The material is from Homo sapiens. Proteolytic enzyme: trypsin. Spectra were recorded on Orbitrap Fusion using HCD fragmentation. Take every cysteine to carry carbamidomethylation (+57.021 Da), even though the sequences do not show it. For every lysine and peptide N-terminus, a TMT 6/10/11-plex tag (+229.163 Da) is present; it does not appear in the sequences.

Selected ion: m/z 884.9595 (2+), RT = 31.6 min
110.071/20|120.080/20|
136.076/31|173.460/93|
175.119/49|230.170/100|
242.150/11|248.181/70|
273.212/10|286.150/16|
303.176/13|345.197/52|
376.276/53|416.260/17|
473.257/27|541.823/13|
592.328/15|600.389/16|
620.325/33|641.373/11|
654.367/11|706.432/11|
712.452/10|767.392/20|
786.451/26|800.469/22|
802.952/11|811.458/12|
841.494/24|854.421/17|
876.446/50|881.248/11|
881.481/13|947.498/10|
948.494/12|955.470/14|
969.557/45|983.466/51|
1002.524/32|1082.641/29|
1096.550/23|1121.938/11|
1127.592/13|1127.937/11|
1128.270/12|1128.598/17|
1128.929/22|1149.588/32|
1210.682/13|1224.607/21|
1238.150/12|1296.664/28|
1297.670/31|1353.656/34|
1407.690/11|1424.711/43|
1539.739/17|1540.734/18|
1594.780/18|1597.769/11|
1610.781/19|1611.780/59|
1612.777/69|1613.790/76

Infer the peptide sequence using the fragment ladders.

The precursor has m/z 884.9595 and charge 2+, which gives a neutral mass of 1767.904 Da.

The y ladder begins at 19.018 (water plus a proton) and is read from the C-terminus:
y1 175.119: +156.101 = R
y2 303.176: +128.057 = Q
y3 416.260: +113.084 = L/I
y 786.451: +370.191 = an unread stretch
y 1002.524: +216.073 = a gap that could be D + T, or E + S
y 1149.588: +147.064 = F
y 1296.664: +147.076 = F
y 1424.711: +128.047 = Q
Step from the last y ion to MH+: 344.20 = D with the terminal +229.16

b series, N-terminal end first, starting from the mass of a proton (1.007):
b1 345.197: +344.190 = D with the terminal +229.16
b2 473.257: +128.060 = Q
b3 620.325: +147.068 = F
b4 767.392: +147.067 = F
b5 854.421: +87.029 = S
b6 983.466: +129.045 = E
b7 1096.550: +113.084 = L/I
b8 1224.607: +128.057 = Q
b9 1353.656: +129.049 = E
b11 1594.780: +241.124 = a gap that could be L/I + Q
MH+ minus water minus the last b ion: 156.12 = R

The peptide assignment is DQFFSELQEIQR, for which the calculated mass is 1767.899 Da. Telling L from I takes more than these masses.

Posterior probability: 0.99
Peak assignments:
ion	m/z
imm. F	120.080
y1+	175.119
intact tag	230.170
y2-NH3+	286.150
y2+	303.176
b1+	345.197
y3+	416.260
b2+	473.257
a3+	592.328
b3+	620.325
b4+	767.392
y6+	786.451
b5+	854.421
p-NH3++	876.446
a6+	955.470
b6+	983.466
y8+	1002.524
b7+	1096.550
y9+	1149.588
b8+	1224.607
y10+	1296.664
y10+ 13C	1297.670
b9+	1353.656
y11-NH3+	1407.690
y11+	1424.711
b11+	1594.780